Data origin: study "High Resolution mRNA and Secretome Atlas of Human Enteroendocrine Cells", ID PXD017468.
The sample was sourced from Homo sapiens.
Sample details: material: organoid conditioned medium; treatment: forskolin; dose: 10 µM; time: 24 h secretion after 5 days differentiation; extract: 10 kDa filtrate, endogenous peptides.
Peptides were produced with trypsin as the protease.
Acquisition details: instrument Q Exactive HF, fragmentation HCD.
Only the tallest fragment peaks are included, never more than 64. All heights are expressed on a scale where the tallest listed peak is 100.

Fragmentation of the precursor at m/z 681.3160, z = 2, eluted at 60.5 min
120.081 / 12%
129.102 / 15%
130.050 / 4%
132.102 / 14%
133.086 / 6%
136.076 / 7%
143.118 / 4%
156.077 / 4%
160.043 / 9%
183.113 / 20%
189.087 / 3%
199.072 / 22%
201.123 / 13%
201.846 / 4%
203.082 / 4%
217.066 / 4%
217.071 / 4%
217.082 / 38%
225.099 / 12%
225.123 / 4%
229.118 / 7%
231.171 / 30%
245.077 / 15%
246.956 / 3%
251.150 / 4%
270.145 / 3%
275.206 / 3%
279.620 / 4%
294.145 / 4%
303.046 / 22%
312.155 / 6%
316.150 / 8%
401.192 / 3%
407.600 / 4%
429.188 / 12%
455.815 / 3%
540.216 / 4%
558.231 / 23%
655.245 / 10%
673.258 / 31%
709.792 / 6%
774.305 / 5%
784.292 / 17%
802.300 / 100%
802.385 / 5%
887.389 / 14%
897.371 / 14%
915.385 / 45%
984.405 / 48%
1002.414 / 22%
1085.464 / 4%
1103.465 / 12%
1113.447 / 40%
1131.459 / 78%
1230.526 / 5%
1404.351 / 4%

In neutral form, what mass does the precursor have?
Applying (m/z − 1.00728) × 2 yields 1360.617 Da.

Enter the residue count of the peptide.
It contains 12 residues.

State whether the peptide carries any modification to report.
No modification to report.

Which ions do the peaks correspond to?
120.081 (Imm-F), 132.102 (y(1)), 183.113 (internal LS-H2O), 189.087 (internal SE-CO), 199.072 (internal SE-H2O), 201.123 (internal LS), 217.082 (internal SE), 225.099 (b(2)), 229.118 (internal EV), 231.171 (y(2)), 245.077 (internal ED), 316.150 (internal SEV), 401.192 (a(4)), 429.188 (b(4)), 540.216 (b(5)-H2O), 558.231 (b(5)), 655.245 (b(6)-H2O), 673.258 (b(6)), 774.305 (a(7)), 784.292 (b(7)-H2O), 802.300 (b(7)), 887.389 (a(8)), 897.371 (b(8)-H2O), 915.385 (b(8)), 984.405 (b(9)-H2O), 1002.414 (b(9)), 1103.465 (a(10)), 1113.447 (b(10)-H2O), 1131.459 (b(10)), 1230.526 (b(11))

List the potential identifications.
HSGFEDELSEVL
Est. probability: 99%
Runners-up: n/a

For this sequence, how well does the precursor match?
The theoretical value, m/z 681.3146, yields a relative error of +2.0 ppm.

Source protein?
Chromogranin-A (CHGA, P10645), residues 97 to 108.